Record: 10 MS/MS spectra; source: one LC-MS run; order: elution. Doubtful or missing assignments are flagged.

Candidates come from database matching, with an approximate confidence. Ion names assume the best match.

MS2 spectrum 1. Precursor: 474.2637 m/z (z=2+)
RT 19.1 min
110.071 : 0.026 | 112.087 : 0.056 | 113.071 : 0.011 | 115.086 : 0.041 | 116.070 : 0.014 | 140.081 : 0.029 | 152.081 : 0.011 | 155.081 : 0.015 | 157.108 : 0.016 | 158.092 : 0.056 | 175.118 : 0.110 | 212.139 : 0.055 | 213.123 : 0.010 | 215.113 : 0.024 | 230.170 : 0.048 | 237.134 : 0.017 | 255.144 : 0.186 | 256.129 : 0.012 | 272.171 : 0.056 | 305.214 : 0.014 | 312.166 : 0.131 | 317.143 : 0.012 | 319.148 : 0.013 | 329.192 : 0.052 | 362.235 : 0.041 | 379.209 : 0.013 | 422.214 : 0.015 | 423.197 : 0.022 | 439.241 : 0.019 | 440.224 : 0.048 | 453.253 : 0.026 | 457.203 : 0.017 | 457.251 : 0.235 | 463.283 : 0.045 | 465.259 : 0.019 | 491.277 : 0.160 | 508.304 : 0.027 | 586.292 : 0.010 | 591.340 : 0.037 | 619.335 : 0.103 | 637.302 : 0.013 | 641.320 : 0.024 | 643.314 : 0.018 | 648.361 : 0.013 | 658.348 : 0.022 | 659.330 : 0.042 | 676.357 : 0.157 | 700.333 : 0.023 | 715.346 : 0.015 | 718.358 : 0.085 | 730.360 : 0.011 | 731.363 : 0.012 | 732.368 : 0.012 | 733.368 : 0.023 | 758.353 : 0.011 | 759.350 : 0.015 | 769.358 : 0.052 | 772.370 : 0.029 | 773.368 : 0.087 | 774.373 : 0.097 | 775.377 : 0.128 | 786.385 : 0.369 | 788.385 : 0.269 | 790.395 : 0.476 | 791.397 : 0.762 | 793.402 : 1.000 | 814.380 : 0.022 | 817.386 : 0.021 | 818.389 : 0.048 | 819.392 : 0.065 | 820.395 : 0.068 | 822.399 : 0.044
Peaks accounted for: y2-NH3 at 255.144; b5 at 676.357; y3-NH3 at 312.166; y1 at 175.118; b4 at 619.335; y1-NH3 at 158.092; y2 at 272.171; imm. R-NH3 at 112.087; y3 at 329.192; b1 at 362.235; a4 at 591.340; b5-H2O at 658.348; parent-H2O(2+) at 465.259; y1-H2O at 157.108; intact tag at 305.214; a5 at 648.361; y6 at 586.292
Potential peptides:
1. (tmtpro)-GDAAGPR 30%
2. something else 70%
Observed mass: 946.513 Da

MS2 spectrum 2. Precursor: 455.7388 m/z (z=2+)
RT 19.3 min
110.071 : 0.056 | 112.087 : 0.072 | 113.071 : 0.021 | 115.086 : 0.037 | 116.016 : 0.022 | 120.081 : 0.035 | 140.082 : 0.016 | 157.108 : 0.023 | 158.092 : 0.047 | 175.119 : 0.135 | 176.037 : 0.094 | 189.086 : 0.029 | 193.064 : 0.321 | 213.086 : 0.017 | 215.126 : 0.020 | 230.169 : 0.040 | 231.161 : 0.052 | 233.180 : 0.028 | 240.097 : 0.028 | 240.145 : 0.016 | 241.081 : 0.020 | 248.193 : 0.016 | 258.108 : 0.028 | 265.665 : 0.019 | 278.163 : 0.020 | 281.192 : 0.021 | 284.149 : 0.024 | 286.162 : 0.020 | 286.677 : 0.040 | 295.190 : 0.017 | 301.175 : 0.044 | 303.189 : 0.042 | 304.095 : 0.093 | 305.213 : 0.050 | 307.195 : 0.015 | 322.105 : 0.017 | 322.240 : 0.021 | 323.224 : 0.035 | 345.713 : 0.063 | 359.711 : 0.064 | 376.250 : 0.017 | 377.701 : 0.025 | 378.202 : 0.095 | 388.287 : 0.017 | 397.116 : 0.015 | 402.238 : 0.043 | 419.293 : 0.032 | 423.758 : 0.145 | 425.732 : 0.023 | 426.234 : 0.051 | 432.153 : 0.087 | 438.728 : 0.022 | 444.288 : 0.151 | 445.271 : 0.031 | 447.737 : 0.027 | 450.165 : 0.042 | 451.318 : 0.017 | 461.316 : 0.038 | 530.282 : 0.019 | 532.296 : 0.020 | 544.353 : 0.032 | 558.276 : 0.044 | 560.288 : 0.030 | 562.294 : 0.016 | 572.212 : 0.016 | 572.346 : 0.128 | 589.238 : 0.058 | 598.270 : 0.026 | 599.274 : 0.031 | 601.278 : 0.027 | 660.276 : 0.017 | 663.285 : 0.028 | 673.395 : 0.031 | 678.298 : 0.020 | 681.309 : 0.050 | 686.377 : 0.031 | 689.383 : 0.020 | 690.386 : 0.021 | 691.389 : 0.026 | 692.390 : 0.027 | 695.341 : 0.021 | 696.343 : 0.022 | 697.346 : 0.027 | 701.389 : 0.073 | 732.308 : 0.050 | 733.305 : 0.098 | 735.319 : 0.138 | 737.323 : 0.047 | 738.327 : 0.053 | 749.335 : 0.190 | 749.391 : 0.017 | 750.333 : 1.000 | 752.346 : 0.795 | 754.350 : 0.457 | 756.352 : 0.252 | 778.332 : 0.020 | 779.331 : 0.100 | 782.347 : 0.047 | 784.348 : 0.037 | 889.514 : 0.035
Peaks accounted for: -
Potential peptides: no reliable match
Observed mass: 909.463 Da

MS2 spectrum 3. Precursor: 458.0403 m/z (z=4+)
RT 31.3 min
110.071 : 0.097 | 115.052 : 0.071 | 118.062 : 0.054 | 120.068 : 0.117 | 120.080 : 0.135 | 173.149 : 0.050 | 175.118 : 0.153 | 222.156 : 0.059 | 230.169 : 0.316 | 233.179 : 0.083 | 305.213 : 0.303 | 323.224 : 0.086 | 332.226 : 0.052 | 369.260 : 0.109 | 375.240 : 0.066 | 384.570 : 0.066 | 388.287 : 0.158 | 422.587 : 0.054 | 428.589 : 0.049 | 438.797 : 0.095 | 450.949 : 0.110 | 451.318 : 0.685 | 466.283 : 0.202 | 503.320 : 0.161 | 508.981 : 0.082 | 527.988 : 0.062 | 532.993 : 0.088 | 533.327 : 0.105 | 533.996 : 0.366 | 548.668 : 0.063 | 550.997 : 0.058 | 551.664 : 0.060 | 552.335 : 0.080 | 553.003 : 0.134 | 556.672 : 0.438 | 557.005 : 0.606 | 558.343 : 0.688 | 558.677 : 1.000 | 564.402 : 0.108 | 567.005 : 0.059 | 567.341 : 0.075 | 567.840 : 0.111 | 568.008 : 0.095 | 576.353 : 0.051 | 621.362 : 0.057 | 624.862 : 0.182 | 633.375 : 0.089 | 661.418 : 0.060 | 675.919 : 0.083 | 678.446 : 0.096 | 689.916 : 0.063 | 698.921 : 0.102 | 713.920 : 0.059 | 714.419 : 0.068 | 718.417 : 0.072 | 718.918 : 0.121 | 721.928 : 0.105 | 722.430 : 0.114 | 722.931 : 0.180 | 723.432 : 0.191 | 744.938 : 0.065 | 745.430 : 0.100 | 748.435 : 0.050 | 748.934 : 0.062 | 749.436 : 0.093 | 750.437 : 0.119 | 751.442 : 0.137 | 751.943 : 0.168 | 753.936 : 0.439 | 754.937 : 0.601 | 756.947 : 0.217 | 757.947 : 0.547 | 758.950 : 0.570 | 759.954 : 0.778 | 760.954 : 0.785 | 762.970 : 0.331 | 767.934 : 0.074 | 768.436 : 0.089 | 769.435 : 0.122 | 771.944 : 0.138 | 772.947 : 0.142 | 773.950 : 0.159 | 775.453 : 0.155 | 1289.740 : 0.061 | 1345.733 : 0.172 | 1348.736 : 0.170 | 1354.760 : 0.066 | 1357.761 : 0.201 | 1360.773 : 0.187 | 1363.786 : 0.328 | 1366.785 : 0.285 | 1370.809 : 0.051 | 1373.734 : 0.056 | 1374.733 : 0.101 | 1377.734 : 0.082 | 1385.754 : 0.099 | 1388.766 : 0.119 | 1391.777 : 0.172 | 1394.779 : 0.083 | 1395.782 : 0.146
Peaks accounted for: y1 at 451.318; intact tag at 305.213; b5-NH3(2+) at 624.862; b3-NH3(2+) at 503.320; b4-NH3(2+) at 567.840; b1(2+) at 369.260; y2 at 564.402; y3 at 678.446; b2-NH3(2+) at 438.797; b5(2+) at 633.375; b4(3+) at 384.570; b6(2+) at 689.916; y3-NH3 at 661.418; b5(3+) at 422.587; b4(2+) at 576.353
Potential peptides:
1. (tmtpro)-K(tmtpro)REENLK(tmtpro) 50%
2. something else 50%
Observed mass: 1828.132 Da

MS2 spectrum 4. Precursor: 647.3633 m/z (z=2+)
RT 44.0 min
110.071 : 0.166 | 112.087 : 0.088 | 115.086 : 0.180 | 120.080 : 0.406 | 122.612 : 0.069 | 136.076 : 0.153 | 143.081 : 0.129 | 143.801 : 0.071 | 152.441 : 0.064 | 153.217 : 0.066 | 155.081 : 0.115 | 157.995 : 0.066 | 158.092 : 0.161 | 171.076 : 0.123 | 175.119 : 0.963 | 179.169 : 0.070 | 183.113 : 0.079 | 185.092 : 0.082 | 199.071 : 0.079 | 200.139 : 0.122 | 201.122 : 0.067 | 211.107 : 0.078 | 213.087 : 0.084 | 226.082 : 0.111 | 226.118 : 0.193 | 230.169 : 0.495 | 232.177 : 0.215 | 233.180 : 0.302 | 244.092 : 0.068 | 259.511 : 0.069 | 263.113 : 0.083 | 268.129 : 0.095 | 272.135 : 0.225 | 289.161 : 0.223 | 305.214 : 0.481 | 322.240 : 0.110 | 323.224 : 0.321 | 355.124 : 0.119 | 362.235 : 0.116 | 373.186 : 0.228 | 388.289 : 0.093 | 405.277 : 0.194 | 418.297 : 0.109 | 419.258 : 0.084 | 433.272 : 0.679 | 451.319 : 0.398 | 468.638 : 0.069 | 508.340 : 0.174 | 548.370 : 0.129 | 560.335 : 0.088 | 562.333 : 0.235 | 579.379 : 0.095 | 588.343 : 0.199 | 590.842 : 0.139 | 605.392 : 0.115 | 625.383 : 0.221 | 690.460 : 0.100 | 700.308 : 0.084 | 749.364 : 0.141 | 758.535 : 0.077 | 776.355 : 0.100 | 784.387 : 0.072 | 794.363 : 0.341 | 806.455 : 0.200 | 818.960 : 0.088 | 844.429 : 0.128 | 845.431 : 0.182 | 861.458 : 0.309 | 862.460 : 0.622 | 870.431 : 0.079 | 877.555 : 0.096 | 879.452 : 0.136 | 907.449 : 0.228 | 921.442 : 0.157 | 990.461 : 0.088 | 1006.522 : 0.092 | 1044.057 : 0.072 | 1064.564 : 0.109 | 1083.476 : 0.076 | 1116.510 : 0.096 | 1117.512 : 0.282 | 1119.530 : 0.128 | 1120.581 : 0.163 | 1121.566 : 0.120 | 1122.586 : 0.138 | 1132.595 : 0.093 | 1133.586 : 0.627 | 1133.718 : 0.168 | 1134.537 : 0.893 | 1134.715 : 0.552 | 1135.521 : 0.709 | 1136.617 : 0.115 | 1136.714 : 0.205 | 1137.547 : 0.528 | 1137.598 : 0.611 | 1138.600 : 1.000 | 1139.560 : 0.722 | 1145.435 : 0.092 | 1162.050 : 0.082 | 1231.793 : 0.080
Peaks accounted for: -
Potential peptides: no reliable match
Observed mass: 1292.712 Da

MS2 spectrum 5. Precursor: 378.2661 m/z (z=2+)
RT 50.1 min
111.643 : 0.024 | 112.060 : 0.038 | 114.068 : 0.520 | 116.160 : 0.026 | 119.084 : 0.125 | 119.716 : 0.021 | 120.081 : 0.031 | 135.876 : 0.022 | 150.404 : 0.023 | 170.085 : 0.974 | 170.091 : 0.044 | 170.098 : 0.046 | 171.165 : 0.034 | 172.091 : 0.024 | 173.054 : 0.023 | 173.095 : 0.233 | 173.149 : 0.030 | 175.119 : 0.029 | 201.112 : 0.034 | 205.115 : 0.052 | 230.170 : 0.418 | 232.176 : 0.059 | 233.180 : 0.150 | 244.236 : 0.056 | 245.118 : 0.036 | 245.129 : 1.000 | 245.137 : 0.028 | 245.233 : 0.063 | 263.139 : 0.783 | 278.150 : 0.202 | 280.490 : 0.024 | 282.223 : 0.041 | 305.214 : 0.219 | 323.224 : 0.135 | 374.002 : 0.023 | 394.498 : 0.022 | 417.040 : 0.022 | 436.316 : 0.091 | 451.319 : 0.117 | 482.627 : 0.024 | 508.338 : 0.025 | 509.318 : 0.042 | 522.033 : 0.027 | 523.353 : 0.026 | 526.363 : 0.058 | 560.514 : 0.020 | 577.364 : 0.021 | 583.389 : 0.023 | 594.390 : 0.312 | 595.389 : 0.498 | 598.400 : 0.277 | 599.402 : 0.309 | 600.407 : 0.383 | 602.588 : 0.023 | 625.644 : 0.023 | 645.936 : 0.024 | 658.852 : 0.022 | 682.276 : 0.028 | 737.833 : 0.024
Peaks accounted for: -
Potential peptides: none found
Observed mass: 754.518 Da

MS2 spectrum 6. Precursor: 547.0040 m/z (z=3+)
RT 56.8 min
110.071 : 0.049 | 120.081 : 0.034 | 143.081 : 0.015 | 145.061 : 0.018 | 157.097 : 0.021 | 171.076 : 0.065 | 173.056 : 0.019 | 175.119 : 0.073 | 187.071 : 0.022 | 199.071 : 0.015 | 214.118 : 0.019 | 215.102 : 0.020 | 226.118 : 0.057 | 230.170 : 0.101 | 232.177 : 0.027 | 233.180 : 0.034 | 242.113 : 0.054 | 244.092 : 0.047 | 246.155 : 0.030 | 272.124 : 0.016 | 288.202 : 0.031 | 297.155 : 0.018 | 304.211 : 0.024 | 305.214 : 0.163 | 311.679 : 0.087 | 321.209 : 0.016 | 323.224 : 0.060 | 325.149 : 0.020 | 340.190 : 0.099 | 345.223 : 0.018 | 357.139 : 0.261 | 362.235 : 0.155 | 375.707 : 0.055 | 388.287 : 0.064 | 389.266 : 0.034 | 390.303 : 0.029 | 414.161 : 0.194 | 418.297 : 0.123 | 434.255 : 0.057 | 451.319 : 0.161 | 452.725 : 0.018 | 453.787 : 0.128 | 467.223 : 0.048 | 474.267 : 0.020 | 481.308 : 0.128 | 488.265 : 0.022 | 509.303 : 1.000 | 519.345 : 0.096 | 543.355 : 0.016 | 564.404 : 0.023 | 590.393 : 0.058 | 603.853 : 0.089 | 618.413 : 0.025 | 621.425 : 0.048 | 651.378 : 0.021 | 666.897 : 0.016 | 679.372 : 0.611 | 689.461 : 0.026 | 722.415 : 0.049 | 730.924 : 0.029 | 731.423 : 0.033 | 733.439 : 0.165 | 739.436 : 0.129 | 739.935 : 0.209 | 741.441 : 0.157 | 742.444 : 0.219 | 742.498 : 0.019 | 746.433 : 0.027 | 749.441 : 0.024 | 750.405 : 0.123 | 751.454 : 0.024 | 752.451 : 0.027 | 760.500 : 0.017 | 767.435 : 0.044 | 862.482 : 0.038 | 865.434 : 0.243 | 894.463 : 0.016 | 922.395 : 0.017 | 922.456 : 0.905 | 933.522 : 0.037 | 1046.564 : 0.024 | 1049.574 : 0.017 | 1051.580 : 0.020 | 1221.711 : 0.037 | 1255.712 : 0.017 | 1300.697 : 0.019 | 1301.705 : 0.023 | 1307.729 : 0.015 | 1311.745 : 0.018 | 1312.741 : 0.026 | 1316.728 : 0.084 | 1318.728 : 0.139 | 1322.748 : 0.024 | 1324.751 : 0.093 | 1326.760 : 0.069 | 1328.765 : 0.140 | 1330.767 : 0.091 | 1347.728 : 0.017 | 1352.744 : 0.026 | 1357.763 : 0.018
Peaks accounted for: b4 at 733.439; intact tag at 305.214; y1 at 451.319; y5(2+) at 453.787; b1 at 418.297; b2 at 519.345; y2-NH3 at 590.393; b5 at 862.482; y8 at 1221.711; b6 at 933.522; y4(2+) at 389.266; a1 at 390.303; y3-NH3 at 689.461; b3 at 618.413; y2(2+) at 304.211; y4-NH3 at 760.500
Potential peptides:
1. (tmtpro)-LTVDEAVRK(tmtpro) 90%
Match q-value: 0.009 | Observed mass: 1637.990 Da

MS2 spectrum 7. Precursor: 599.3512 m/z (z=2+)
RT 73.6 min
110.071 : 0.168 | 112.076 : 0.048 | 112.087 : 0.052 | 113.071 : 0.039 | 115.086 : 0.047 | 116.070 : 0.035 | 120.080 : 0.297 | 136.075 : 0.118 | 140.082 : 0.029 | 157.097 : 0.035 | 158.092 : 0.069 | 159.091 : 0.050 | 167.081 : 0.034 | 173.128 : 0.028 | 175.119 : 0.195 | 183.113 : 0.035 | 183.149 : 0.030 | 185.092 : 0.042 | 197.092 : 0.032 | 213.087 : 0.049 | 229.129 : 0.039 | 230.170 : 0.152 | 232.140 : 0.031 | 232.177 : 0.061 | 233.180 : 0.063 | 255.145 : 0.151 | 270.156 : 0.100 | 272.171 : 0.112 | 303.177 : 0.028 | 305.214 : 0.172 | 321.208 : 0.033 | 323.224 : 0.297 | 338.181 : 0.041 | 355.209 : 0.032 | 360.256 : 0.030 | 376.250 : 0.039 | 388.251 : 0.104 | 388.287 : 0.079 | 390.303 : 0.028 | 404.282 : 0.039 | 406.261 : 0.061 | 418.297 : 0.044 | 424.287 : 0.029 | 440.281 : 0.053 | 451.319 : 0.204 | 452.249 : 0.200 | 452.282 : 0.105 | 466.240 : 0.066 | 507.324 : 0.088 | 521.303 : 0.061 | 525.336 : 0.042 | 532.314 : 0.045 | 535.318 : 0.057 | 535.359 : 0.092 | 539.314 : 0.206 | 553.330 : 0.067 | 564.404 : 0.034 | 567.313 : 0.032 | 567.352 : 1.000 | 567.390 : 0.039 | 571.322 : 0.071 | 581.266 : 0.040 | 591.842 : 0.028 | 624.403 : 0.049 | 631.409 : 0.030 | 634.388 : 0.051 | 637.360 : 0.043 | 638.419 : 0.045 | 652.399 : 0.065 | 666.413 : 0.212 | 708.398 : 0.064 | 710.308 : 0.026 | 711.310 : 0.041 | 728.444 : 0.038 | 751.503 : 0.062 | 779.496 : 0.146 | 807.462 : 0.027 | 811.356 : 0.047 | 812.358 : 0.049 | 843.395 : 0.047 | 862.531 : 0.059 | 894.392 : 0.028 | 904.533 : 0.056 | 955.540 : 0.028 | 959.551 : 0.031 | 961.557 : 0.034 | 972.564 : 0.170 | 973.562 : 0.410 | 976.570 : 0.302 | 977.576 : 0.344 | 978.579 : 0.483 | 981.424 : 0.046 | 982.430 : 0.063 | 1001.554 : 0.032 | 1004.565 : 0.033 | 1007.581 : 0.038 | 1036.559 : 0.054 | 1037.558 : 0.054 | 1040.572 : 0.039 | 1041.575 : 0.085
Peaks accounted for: parent-CH4SO(2+) at 567.352; imm. F at 120.080; b3 at 666.413; y1 at 175.119; intact tag at 305.214; y2-NH3 at 255.145; b4 at 779.496; y2 at 272.171; y1-NH3 at 158.092; b2 at 553.330; a4 at 751.503; b1 at 406.261; b5-CH4SO at 862.531; b2-H2O at 535.318; imm. R-NH3 at 112.087; a3 at 638.419; a2 at 525.336; y6-CH4SO at 728.444; y3-CH4SO at 355.209
Potential peptides:
1. (tmtpro)-TFLLM(ox)PR 80%
2. something else 20%
Observed mass: 1196.688 Da

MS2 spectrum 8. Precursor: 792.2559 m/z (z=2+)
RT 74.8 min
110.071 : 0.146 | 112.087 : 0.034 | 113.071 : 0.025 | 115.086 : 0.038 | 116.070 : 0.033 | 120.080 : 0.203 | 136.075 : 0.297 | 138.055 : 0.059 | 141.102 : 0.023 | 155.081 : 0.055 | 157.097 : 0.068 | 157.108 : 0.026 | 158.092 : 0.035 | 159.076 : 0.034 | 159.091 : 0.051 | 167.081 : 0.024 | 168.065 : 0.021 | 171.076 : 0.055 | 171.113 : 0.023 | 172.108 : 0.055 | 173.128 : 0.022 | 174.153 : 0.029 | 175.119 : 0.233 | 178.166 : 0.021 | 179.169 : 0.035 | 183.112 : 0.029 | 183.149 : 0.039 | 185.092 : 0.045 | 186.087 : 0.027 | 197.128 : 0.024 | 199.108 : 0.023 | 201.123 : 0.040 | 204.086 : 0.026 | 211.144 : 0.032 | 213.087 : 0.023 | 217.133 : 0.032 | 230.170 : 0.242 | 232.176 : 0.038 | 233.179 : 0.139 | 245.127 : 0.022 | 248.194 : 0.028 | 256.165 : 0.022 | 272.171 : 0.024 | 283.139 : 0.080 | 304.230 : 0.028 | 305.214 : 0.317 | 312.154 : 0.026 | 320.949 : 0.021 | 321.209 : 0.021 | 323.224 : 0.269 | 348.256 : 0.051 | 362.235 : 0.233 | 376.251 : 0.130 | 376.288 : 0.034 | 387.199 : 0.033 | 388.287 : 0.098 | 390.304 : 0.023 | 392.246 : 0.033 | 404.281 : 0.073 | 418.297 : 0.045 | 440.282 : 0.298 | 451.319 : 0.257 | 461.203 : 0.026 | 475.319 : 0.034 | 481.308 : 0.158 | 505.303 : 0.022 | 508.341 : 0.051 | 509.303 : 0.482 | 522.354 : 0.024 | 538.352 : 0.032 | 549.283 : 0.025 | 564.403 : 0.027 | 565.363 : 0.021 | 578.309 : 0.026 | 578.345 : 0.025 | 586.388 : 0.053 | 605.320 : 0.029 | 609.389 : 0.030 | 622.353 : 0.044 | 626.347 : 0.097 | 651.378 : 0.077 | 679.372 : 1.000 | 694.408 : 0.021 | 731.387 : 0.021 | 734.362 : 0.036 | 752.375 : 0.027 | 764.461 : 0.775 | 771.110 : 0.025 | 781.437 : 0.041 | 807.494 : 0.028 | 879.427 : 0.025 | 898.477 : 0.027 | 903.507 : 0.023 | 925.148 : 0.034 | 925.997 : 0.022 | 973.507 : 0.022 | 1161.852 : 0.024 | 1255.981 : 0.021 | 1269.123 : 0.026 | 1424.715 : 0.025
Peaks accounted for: -
Potential peptides: unidentified
Observed mass: 1582.497 Da

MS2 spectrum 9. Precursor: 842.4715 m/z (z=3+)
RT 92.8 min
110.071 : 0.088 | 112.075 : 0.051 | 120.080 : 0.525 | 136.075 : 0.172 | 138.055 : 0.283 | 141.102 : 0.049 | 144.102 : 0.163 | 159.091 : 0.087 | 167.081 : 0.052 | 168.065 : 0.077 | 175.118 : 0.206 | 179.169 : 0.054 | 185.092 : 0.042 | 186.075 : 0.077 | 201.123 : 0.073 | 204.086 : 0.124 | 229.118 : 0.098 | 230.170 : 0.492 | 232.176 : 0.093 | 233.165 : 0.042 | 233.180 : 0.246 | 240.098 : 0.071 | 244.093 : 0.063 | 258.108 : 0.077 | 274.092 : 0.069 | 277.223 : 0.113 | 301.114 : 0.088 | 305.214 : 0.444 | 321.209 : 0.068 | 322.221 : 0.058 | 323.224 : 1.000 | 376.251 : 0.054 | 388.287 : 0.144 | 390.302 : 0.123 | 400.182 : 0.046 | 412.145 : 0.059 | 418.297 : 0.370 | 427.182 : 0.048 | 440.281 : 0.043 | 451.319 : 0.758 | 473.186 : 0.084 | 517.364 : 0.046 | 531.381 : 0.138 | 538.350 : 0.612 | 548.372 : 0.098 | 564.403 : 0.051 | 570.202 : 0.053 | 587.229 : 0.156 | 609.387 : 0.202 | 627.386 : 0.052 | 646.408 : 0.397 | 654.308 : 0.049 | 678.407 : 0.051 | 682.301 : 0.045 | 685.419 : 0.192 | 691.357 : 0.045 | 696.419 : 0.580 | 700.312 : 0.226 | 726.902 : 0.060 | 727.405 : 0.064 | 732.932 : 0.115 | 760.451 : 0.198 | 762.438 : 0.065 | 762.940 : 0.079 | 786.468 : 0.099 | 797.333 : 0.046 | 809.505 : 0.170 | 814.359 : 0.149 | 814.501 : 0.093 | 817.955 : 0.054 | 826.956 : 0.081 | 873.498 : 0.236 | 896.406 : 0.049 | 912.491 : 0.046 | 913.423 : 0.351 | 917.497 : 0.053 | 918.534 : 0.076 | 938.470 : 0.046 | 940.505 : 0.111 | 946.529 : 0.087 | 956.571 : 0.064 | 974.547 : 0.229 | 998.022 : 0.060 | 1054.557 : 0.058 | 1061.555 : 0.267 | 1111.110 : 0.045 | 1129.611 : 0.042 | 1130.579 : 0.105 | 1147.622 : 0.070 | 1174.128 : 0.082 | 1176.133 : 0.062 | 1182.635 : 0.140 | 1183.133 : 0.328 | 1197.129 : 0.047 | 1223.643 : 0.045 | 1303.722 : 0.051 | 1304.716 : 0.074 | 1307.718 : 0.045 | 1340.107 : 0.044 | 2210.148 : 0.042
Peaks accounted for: -
Potential peptides: no reliable match
Observed mass: 2524.393 Da

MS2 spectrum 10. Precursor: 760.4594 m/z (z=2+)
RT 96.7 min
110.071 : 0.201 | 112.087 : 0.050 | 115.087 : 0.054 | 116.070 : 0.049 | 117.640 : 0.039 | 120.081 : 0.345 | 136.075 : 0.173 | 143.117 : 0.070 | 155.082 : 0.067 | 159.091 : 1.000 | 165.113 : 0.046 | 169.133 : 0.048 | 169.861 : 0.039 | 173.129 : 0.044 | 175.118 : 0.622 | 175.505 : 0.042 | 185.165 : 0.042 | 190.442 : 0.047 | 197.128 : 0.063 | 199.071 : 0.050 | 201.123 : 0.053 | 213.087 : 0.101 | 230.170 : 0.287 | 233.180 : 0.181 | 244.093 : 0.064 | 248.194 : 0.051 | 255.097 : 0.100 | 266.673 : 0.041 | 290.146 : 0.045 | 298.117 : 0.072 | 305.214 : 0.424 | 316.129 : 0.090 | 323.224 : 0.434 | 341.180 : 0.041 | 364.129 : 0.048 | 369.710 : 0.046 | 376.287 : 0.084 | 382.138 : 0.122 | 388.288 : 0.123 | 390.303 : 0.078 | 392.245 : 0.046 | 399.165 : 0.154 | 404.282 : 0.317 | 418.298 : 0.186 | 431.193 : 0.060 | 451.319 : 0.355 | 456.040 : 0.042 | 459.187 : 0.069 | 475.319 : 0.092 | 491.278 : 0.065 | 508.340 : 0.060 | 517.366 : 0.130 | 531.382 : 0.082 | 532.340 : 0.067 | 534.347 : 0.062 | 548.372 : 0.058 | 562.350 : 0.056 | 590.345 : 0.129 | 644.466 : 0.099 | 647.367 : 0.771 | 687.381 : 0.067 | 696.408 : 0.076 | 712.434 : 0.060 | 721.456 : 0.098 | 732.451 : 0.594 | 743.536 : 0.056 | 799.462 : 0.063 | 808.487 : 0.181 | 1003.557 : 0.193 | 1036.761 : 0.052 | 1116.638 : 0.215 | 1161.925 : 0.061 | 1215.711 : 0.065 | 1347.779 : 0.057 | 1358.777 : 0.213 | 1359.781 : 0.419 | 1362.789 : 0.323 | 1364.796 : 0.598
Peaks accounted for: y1 at 175.118; intact tag at 305.214; imm. F at 120.081; b1 at 404.282; y10 at 1116.638; y9 at 1003.557; b5 at 808.487; b2 at 517.366; b4 at 721.456; a1 at 376.287; y7 at 799.462; y6 at 712.434; imm. R-NH3 at 112.087; y2 at 290.146
Potential peptides:
1. (tmtpro)-VLGFSPVIIDR 70%
2. something else 30%
Observed mass: 1518.904 Da

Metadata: Species: Homo sapiens. Digestion enzyme: trypsin. Data were collected with HCD fragmentation on Orbitrap Exploris 480.